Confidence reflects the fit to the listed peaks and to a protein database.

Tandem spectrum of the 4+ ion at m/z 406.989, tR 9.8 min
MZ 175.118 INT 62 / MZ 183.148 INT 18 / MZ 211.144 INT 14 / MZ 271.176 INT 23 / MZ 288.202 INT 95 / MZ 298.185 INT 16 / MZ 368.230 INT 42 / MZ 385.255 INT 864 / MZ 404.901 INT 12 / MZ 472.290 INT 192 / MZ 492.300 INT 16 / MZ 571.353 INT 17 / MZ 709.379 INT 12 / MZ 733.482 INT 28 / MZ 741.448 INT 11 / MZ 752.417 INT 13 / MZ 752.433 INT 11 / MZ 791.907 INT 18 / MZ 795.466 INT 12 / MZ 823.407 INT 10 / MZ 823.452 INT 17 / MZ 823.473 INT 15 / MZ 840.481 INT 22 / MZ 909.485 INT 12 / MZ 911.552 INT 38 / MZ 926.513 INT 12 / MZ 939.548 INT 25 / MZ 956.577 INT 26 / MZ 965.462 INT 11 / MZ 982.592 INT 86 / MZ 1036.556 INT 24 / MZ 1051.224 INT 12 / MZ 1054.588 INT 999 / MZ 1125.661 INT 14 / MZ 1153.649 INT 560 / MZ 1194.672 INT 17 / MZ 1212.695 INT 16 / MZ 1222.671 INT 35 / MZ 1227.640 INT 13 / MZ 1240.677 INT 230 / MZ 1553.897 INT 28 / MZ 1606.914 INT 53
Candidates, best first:
#1 AGTVRRQAVDVSPLR 99%
Modifications: none
Monoisotopic mass: 1623.9169 Da
Explained intensity: 88%
Cleavages seen: 8 of 14
Measured neutral mass: 1623.927 Da
Order taken from the database: G2-A8
Ion assignments: b10+ at 1054.588, y3+ at 385.255, b11+ at 1153.649, b12+ at 1240.677, y4+ at 472.290, y2+ at 288.202, y1+ at 175.118, y3-NH3+ at 368.230, a9+ at 911.552, b12-H2O+ at 1222.671, y14+ at 1553.897, b9+ at 939.548, b10-H2O+ at 1036.556, y2-NH3+ at 271.176, b8+ at 840.481, internal-PL-CO at 183.148, b8-NH3+ at 823.452, y5+ at 571.353, internal-PL at 211.144, b7-NH3+ at 752.417

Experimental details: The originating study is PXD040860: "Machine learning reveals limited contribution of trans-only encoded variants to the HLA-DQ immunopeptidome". Biological source: Homo sapiens. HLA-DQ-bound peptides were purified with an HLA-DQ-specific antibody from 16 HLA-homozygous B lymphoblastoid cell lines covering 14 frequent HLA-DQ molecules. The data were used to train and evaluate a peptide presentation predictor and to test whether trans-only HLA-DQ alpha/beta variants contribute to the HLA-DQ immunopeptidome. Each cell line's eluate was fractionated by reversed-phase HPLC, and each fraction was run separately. Recorded for this sample: run type: fraction series; strain: IHW09090; material: HLA-homozygous B lymphoblastoid cells; medium: RPMI with 15% fetal bovine serum and sodium pyruvate; extract: HLA-DQ-bound peptides (SPVL3 antibody affinity eluate); fraction: RP-HPLC fraction 17. The peptides went into the measurement without being digested by a protease. Mass spectrometer used: TripleTOF 5600.